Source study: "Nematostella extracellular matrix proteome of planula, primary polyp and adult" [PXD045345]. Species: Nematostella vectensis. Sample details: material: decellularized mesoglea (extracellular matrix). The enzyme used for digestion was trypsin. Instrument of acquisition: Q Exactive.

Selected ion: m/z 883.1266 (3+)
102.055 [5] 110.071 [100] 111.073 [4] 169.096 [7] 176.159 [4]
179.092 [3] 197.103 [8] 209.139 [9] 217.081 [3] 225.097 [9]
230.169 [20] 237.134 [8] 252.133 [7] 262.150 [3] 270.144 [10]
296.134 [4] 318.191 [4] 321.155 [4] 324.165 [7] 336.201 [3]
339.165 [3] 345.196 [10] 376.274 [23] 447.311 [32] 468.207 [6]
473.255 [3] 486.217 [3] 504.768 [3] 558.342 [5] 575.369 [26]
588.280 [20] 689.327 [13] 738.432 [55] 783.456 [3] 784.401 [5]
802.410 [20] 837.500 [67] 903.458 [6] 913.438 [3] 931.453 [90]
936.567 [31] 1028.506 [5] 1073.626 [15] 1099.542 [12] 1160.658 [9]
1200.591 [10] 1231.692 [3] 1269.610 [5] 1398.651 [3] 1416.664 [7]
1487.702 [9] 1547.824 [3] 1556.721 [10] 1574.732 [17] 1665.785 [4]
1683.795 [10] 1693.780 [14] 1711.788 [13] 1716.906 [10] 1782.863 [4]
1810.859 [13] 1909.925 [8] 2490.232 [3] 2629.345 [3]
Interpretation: (+229.16)-DQDTLEPATSEASHVVYQAK(+229.16)
Conf.: almost certain, 99%
Also possible: none found
Mods: a TMT 6/10/11-plex tag on the N-terminus and a TMT 6/10/11-plex tag on K20; Elemental formula: C109[13C]8H185N27[15N]2O40; Error: +1.4 ppm; Cleavages seen: 18 of 19; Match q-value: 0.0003; From protein: Uncharacterized protein (NEMVEDRAFT_v1g185918, A7S5I9); Residues: 413-432; Protein's organism: Nematostella vectensis
Peak identities:
| m/z | ion |
|---|---|
| 102.055 | imm(E) |
| 110.071 | imm(H) |
| 111.073 | imm(H) isotope |
| 169.096 | int PA |
| 197.103 | int SH-CO |
| 209.139 | int HV-CO |
| 217.081 | int DT |
| 225.097 | int SH |
| 230.169 | cleaved tag |
| 237.134 | int HV |
| 252.133 | int PAT-H2O |
| 270.144 | int PAT |
| 296.134 | int ASH |
| 324.165 | int SHV |
| 336.201 | int HVV |
| 345.196 | b1 |
| 376.274 | y1 |
| 447.311 | y2 |
| 473.255 | b2 |
| 486.217 | int PATSE |
| 558.342 | y3-NH3 |
| 575.369 | y3 |
| 588.280 | b3 |
| 689.327 | b4 |
| 738.432 | y4 |
| 784.401 | b5-H2O |
| 802.410 | b5 |
| 837.500 | y5 |
| 903.458 | a6 |
| 913.438 | b6-H2O |
| 931.453 | b6 |
| 936.567 | y6 |
| 1028.506 | b7 |
| 1073.626 | y7 |
| 1099.542 | b8 |
| 1160.658 | y8 |
| 1200.591 | b9 |
| 1231.692 | y9 |
| 1269.610 | b10-H2O |
| 1398.651 | b11-H2O |
| 1416.664 | b11 |
| 1487.702 | b12 |
| 1556.721 | b13-H2O |
| 1574.732 | b13 |
| 1683.795 | a14 |
| 1693.780 | b14-H2O |
| 1711.788 | b14 |
| 1716.906 | y14 |
| 1782.863 | a15 |
| 1810.859 | b15 |
| 1909.925 | b16 |